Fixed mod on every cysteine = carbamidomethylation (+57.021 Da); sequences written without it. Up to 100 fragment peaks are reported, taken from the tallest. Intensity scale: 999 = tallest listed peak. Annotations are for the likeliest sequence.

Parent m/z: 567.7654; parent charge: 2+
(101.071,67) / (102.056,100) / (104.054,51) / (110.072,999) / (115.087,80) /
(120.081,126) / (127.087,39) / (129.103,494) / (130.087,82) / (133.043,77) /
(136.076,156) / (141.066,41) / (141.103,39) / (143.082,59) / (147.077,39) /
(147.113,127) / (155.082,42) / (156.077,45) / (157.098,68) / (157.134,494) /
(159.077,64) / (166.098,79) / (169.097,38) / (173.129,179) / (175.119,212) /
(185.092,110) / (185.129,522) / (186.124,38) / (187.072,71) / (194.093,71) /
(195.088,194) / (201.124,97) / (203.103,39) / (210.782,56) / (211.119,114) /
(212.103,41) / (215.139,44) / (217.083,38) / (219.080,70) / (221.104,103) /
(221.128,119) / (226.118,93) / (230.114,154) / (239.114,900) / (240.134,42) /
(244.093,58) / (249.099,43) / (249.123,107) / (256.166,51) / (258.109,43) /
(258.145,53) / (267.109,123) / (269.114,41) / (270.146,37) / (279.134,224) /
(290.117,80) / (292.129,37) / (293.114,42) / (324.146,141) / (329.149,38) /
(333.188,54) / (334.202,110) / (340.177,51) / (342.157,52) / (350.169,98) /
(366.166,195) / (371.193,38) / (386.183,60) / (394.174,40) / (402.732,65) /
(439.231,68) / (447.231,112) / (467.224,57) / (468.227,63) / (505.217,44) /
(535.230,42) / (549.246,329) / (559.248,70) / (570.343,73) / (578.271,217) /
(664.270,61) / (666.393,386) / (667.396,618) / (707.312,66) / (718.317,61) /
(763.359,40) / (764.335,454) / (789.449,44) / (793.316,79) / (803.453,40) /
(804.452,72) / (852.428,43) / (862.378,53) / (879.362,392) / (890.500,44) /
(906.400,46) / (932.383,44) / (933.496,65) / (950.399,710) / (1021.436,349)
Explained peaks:
175.12	y1 +R
333.19	y3 +AS
447.23	y4 +N
578.27	y5 +M
707.31	y6 +E
764.34	y7 +G
879.36	y8 +D
950.40	y9 +A
1021.44	y10 +A
185.13	b2 +IA
256.17	b3 +A
371.19	b4 +D
932.38	y9-18
157.13	a2
559.25	parent-17^2+
244.09	internal-ADG
258.11	internal-AAD
102.06	Imm-E
104.05	Imm-M
Candidate sequences: {"IAADGEMNASR": 0.99}
Modified residues: none
Cleavages seen: 9 of 10
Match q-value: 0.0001
Observed mass: 1133.516 Da
Order taken from the database: A9-S10

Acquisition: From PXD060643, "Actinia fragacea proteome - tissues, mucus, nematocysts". The sample comes from Actinia fragacea. Experimental condition: extract: SDT buffer protein extract, trypsin digest. Protein digestion was performed with trypsin. How were the spectra acquired? On Q Exactive HF, using HCD.